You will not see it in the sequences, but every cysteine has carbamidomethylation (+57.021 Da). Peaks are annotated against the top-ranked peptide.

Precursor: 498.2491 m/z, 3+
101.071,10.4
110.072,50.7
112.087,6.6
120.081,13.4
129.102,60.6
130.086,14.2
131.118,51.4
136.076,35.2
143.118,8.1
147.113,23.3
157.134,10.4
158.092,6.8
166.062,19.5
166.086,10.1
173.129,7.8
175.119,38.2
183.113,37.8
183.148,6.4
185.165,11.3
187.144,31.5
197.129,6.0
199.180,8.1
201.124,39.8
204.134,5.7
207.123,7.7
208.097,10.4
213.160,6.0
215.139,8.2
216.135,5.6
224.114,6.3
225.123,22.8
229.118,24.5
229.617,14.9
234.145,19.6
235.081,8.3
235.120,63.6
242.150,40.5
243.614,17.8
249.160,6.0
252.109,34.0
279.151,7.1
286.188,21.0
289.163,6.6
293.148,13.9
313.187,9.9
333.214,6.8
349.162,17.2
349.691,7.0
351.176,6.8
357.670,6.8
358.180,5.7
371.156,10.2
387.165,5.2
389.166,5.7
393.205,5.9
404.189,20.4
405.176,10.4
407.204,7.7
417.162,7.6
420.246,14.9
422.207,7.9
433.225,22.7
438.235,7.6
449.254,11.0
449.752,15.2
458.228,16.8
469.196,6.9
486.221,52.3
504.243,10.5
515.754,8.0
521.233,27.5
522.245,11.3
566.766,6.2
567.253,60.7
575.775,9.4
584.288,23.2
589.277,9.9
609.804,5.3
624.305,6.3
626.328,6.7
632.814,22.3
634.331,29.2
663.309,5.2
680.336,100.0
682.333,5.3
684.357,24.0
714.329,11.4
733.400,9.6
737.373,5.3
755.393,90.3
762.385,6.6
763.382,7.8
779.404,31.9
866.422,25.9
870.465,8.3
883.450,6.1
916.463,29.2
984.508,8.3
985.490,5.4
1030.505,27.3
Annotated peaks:
- 110.072: imm H
- 112.087: imm R-17
- 136.076: imm Y
- 158.092: y1-17
- 175.119: y1
- 201.124: a2
- 229.118: b2
- 289.163: y2
- 349.162: internal PHN
- 351.176: internal NHV
- 357.670: b6^2
- 387.165: y3-17
- 389.166: internal HNH
- 404.189: y3
- 407.204: b7^2
- 422.207: y10^3
- 486.221: internal PHNH
- 515.754: y8^2
- 567.253: y4
- 575.775: y9-17^2
- 584.288: y9^2
- 624.305: y10-17^2
- 632.814: y10^2
- 663.309: y5-17
- 680.336: y5
- 714.329: b6
- 762.385: y6-17
- 779.404: y6
- 916.463: y7
- 1030.505: y8
Possible peptides:
  LDPHNHVLYS(+27.99)NR, probability 90%
Modifications: formylation on S10; Mass error: +2.4 ppm; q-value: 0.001; Taxon: Homo sapiens; Order not fixed by the main ion series: L1-D2

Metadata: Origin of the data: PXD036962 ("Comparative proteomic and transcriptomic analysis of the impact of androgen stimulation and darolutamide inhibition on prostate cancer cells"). The sample was obtained from Homo sapiens. Digestion was done with trypsin. MS2 spectra: HCD, acquired on Q Exactive Plus.